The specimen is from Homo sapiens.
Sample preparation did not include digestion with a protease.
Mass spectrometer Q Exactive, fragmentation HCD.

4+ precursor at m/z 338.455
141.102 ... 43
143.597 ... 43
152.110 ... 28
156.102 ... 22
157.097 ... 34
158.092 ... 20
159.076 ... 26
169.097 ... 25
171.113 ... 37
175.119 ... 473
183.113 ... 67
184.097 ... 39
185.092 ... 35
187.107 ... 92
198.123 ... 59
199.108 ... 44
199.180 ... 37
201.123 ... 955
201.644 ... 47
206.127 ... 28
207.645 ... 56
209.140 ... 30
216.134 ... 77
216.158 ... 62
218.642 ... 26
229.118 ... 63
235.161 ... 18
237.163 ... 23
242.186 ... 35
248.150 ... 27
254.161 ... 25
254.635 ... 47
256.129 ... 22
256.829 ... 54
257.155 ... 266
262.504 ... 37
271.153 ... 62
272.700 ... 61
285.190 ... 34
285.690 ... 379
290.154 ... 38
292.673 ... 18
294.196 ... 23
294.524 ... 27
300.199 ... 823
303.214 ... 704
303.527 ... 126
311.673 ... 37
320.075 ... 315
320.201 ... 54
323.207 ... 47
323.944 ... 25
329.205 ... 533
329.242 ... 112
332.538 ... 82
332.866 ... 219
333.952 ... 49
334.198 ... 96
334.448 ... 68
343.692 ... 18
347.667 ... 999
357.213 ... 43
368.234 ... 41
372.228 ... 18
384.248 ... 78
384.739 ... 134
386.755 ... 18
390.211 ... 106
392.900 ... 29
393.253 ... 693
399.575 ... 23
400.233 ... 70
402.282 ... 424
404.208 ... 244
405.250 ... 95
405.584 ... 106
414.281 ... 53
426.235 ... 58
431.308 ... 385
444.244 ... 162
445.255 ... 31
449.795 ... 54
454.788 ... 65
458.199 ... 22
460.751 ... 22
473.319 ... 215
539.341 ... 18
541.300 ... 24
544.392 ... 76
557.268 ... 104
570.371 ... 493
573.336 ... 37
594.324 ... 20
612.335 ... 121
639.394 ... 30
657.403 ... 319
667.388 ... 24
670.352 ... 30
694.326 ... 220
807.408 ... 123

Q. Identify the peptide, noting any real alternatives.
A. HVRDADLLKKR
Est. probability: 0.99

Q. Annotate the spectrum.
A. b6++ (347.67), y2+ (303.21), y1+ (175.12), y3+ (431.31), b7++ (404.21), b6+ (694.33), b7+ (807.41), y5++ (329.24), y10+++ 13C (405.58), prec-NH3++++ (334.20), y10+++ (405.25), y4+ (544.39), prec-NH3++++ 13C (334.45), y3++ (216.16), y4++ (272.70), y3-NH3++ (207.65), y3-NH3+ (414.28), prec-H2O++++ (333.95), b4++ (254.64), y2-NH3++ (143.60), b5++ (290.15), a2+ (209.14), b10+++ (392.90), y2++ (152.11), b8++ (460.75), internal RDAD (458.20), y1-NH3+ (158.09), y9+++ (372.23), y6++ (386.76)

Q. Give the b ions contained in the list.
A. b4, b5, b6, b7, b8 and b10.

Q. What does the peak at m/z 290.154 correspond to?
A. Assignment for m/z 290.154: b5++, i.e. the first 5 residues (HVRDA), charge 2+.

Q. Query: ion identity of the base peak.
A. That peak, m/z 347.667, is b6++: the first 6 residues (HVRDAD), charge 2+.

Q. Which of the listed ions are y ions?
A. y1, y2, y3, y4, y5, y6, y9 and y10.